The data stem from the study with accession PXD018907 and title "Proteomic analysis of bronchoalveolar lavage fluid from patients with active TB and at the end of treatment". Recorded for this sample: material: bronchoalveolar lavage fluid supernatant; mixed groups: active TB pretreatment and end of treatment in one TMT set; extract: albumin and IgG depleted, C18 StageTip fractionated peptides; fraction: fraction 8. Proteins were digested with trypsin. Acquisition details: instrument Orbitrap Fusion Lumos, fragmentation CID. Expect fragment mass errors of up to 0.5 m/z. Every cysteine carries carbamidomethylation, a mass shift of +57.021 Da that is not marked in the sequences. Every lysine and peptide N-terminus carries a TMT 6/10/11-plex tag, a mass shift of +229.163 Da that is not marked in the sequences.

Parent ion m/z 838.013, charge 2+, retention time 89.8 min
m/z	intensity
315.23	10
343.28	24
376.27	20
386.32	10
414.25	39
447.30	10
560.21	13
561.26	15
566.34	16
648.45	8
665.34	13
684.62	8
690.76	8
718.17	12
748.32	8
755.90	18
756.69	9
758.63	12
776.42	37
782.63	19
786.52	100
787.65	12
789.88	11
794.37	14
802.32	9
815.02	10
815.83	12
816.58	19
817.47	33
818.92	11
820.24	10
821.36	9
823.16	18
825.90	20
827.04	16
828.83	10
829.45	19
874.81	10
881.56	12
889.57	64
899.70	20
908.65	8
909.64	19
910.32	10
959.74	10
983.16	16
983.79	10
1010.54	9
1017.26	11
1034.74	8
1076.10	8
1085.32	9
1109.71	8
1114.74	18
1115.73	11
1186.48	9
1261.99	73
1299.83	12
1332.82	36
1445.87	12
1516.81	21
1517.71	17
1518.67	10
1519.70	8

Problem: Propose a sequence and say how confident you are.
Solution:
- IAFSQIPELAK - 99%

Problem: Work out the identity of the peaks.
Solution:
mz,ion
376.27,y1
447.30,y2
786.52,y5
899.70,y6
1114.74,y8
1261.99,y9
1332.82,y10
343.28,b1
414.25,b2
561.26,b3
648.45,b4
776.42,b5
889.57,b6
1299.83,b10
881.56,y6-H2O
315.23,a1
386.32,a2
787.65,y5 isotope

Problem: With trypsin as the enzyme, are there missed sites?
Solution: Missed sites: 0.

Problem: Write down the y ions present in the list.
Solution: y1, y2, y5, y6, y8, y9 and y10.

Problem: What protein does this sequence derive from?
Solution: Lysosomal acid lipase/cholesteryl ester hydrolase (LIPA, P38571), residues 182 to 192.